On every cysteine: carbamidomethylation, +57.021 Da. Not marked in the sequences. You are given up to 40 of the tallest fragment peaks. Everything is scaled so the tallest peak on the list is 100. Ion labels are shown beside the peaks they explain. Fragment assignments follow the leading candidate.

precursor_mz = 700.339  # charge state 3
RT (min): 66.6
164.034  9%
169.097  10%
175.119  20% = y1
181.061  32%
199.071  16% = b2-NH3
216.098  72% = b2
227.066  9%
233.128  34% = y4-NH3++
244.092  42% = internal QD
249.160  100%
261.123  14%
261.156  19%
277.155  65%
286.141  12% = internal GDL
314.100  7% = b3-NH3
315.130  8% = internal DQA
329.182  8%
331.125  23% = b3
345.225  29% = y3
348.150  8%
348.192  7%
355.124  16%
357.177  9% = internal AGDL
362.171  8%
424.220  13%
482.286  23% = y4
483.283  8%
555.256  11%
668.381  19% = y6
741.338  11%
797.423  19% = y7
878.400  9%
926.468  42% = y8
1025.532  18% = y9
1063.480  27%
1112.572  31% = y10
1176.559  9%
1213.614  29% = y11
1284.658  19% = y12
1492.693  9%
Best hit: SQDQAGDLATSVEESVHGIR, 0.99
Molecular formula: C85H139N27O35; Monoisotopic mass: 2097.9927 Da; Share of listed intensity explained: 54%; Bonds covered: 12 of 19; Order not fixed by the main ion series: S1-Q2, Q4-L8, S15-V16, G18-I19
Probable second peptide in the scan: YLAPYTGSAIGQHWMYGGK [z=3] - y3 (261.156), b2 (277.155), b3 (348.192), y4 (424.220), y5 (555.256), y6 (741.338), y7 (878.400), y9 (1063.480), y10 (1176.559), y14 (1492.693)

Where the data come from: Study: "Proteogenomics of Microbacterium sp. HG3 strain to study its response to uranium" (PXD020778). Sample species: Microbacterium sp. Experimental condition: strain: HG3. The enzyme used for digestion was trypsin. Mass spectrometer used: Q Exactive HF.